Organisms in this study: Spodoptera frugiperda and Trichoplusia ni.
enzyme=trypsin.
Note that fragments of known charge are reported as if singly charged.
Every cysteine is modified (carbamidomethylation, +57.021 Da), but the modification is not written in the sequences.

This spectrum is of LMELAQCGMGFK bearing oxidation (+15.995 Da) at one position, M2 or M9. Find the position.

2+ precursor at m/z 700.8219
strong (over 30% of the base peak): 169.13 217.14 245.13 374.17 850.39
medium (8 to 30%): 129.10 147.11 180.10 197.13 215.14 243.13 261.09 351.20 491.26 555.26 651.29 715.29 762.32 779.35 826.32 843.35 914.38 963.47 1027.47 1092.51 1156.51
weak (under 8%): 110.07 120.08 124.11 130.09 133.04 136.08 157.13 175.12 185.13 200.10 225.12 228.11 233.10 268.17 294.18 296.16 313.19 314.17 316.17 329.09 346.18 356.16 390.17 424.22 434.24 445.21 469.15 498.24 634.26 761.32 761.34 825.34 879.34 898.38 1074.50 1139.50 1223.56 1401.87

The modified residue is M9: LMELAQCGM[+15.9949]GFK. Ion evidence (b2+ at 245.13, b3+ at 374.17 and y8+ at 914.38) fits M9, not M2.

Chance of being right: 99%
Ion assignments: y1+ +K at 147.11, y2+ +F at 294.18, y3+ +G at 351.20, y4+ +M[+15.9949] at 498.24, y5+ +G at 555.26, y6+ +C at 715.29, y7+ +Q at 843.35, y8+ +A at 914.38, y9+ +L at 1027.47, y10+ +E at 1156.51, b2+ +LM at 245.13, b3+ +E at 374.17, y1-H2O+ at 129.10, y1-NH3+ at 130.09, y4-CH4SO+ at 434.24, y5-CH4SO+ at 491.26, y6-CH4SO+ at 651.29, y7-CH4SO+ at 779.35, y7-NH3+ at 826.32, y8-CH4SO+ at 850.39, y9-CH4SO+ at 963.47, y10-CH4SO+ at 1092.51, y11-CH4SO+ at 1223.56, b3-H2O+ at 356.16, a2+ at 217.14, a3+ at 346.18, int(LA-CO) at 157.13, int(LA) at 185.13, int(AQ) at 200.10, int(EL-CO) at 215.14, int(EL-H2O) at 225.12, int(ME-CO) at 233.10, int(EL) at 243.13, int(ME) at 261.09, int(ELA-H2O) at 296.16, int(LAQ) at 313.19, int(ELA) at 314.17, int(MELA) at 445.21, imm F at 120.08, imm C(cam) at 133.04